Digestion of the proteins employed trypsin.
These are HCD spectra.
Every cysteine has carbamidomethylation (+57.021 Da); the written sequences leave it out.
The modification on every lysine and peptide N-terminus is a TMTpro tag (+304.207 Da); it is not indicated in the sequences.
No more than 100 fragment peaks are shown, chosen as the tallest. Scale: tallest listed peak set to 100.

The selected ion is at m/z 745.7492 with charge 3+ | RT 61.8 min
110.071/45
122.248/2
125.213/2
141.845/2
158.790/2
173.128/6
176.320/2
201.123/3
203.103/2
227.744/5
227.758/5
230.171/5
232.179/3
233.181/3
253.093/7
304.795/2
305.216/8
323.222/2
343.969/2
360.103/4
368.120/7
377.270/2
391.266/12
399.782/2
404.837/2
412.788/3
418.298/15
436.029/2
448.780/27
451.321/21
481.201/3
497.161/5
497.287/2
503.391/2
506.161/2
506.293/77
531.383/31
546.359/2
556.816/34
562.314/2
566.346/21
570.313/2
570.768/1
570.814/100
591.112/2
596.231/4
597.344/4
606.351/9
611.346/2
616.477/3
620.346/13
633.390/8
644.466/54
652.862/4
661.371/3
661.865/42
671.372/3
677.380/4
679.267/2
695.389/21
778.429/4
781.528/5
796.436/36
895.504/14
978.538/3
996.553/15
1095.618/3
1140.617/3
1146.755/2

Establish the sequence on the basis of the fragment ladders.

For the precursor at m/z 745.7492 in charge state 3+, the neutral mass is 2234.226 Da.

The y-ion series, read from the C-terminus, with a start of 19.018 (water plus a proton):
y1 451.321: +432.303 = K(+304.21)
y2 566.346: +115.025 = D
y3 695.389: +129.043 = E
y4 796.436: +101.047 = T
y5 895.504: +99.068 = V
y6 996.553: +101.049 = T
y7 1095.618: +99.065 = V
Whole peptide (MH+) minus the last y ion: 1139.62 = a gap of unknown composition

b series, read from the N-terminus, starting from a proton (1.007):
b1 418.298: +417.291 = L/I with the terminal +304.21
b2 531.383: +113.085 = L/I
b3 644.466: +113.083 = L/I
b4 781.528: +137.062 = H
b? 1140.617: +359.089 = a gap of unknown composition

Reading, N- to C-terminus: LLLH[359.089]VTVTEDK (unresolved stretches are given as masses). I and L are not distinguished.

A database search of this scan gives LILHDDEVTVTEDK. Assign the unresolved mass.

359.089 Da is DDE, whose residues add up to 359.096.
Peptide mass: 2234.229 Da (calculated).

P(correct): 99%
Assignments: 110.071 (imm H); 173.128 (int(VT-CO)); 201.123 (int(VT)); 253.093 (int(HD)); 305.216 (intact tag); 360.103 (int(DDE)); 368.120 (int(HDD)); 391.266 (b4++); 418.298 (b1); 448.780 (b5++); 451.321 (y1); 481.201 (int(LHDD)); 497.161 (int(HDDE)); 497.287 (b6-H2O++); 503.391 (a2); 506.293 (b6++); 531.383 (b2); 566.346 (y2); 570.814 (b7++); 611.346 (b8-H2O++); 616.477 (a3); 620.346 (b8++); 644.466 (b3); 661.865 (b9-H2O++); 677.380 (y3-H2O); 695.389 (y3); 778.429 (y4-H2O); 781.528 (b4); 796.436 (y4); 895.504 (y5); 978.538 (y6-H2O); 996.553 (y6); 1095.618 (y7); 1140.617 (b7)